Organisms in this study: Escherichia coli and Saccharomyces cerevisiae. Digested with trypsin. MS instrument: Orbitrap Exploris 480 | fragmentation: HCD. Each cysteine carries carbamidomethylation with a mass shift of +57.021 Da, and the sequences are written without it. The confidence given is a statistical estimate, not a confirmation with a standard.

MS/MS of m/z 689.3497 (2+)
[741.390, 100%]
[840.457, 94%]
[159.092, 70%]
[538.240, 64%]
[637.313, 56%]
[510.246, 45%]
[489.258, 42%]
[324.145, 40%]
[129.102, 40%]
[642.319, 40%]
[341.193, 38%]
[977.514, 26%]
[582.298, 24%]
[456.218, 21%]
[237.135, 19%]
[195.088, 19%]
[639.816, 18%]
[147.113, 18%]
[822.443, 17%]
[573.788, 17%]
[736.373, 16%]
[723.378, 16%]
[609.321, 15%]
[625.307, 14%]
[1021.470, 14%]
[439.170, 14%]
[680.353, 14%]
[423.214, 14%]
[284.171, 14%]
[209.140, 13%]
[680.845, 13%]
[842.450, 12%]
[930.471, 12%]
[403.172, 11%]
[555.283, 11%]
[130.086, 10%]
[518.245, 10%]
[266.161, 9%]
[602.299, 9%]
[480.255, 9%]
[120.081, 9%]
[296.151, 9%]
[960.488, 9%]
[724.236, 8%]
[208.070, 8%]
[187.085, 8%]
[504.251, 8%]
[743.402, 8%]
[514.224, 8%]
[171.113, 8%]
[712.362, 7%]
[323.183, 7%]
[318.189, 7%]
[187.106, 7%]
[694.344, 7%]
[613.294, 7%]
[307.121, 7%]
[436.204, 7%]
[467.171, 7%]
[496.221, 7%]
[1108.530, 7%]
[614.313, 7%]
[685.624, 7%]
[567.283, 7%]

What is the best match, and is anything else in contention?
VDWHVVSVDGHK
Assignment confidence: near certain
Other contenders: nothing close

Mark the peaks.
- 129.10: y1-H2O
- 130.09: y1-NH3
- 147.11: y1
- 159.09: W immonium
- 187.11: a2
- 195.09: GH internal
- 209.14: HV-CO internal
- 237.14: HV internal
- 266.16: y2-H2O
- 284.17: y2
- 296.15: WH-CO internal
- 323.18: y3-H2O
- 324.15: WH internal
- 341.19: y3
- 423.21: WHV internal
- 439.17: DWH internal
- 456.22: y4
- 480.26: y9-H2O++
- 489.26: y9++
- 510.25: b9-H2O++
- 538.24: b4
- 555.28: y5
- 573.79: y10-NH3++
- 582.30: y10++
- 637.31: b5
- 639.82: y11++
- 642.32: y6
- 680.35: parent-H2O++
- 680.85: parent-NH3++
- 723.38: y7-H2O
- 736.37: b6
- 741.39: y7
- 822.44: y8-H2O
- 840.46: y8
- 960.49: y9-NH3
- 977.51: y9